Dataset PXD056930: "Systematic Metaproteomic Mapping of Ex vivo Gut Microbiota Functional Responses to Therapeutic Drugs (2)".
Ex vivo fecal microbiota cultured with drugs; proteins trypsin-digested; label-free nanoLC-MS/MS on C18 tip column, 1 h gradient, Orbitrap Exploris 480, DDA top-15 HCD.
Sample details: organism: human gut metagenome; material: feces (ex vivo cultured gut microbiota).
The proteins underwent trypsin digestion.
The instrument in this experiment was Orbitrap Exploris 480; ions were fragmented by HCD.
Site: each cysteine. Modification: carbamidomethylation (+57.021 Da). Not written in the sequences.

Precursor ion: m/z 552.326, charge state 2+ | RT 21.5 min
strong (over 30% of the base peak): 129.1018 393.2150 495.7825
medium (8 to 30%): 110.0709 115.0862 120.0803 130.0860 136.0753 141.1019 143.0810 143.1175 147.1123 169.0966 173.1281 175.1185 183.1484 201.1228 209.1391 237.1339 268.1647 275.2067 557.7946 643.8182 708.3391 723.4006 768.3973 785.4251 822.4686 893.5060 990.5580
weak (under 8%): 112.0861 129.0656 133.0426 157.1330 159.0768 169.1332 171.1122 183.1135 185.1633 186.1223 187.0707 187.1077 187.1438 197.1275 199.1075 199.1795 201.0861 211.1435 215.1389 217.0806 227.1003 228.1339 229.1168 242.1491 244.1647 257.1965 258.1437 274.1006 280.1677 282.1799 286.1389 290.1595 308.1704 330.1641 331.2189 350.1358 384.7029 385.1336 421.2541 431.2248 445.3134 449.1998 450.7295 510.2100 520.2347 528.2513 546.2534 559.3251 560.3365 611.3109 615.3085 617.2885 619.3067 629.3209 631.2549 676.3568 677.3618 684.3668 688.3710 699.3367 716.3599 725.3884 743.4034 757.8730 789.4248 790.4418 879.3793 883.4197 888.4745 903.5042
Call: IPAVYDAVKK
Estimated confidence: firm
Formula: C52H86N12O14 | Calculated monoisotopic mass: 1102.6386 Da | Bond coverage: 8 of 9 | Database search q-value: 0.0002
Fragment matches: 147.1123 [y1], 275.2067 [y2], 445.3134 [y4], 560.3365 [y5], 723.4006 [y6], 822.4686 [y7], 893.5060 [y8], 990.5580 [y9], 495.7825 [y9++], 211.1435 [b2], 282.1799 [b3], 129.1018 [y1-H2O], 130.0860 [y1-NH3], 257.1965 [y2-H2O], 183.1484 [a2], 268.1647 [internal PAV], 286.1389 [internal DAV], 350.1358 [internal YDA], 431.2248 [internal PAVY], 449.1998 [internal AVYD], 546.2534 [internal PAVYD], 617.2885 [internal PAVYDA], 136.0753 [imm Y]